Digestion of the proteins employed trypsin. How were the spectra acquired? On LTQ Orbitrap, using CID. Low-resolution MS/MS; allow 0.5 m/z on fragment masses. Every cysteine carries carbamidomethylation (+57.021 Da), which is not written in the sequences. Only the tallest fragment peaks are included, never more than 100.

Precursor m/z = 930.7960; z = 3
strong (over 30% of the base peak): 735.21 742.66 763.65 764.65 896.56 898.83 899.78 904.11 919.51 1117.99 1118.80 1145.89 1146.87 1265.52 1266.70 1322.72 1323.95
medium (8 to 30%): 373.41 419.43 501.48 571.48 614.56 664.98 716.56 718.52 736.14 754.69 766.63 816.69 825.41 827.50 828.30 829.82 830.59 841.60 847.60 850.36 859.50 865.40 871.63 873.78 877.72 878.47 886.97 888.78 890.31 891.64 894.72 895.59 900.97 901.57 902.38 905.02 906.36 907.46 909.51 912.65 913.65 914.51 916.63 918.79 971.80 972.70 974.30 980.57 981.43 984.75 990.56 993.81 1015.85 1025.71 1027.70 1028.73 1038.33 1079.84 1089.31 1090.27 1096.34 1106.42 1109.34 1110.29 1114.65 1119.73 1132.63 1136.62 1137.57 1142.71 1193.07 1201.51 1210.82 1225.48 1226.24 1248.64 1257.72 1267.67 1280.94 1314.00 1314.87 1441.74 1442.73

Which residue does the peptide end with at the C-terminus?
Lysine (K)

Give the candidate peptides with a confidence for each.
IVETICNCFQGPQTDEGVQLQIIK (99%)

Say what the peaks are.
373.41: y3, 501.48: y4, 614.56: y5, 716.56: b6, 735.21: y13^2, 742.66: y6, 763.65: y14^2, 827.50: y15^2, 841.60: y7, 898.83: y8, 981.43: y17^2, 990.56: b8, 1027.70: y9, 1028.73: y9 iso1, 1038.33: y18^2, 1089.31: b19^2, 1117.99: y19^2, 1137.57: b9, 1142.71: y10, 1145.89: b20^2, 1225.48: y21^2, 1248.64: b10-NH3, 1265.52: b10, 1322.72: b11 or b23^2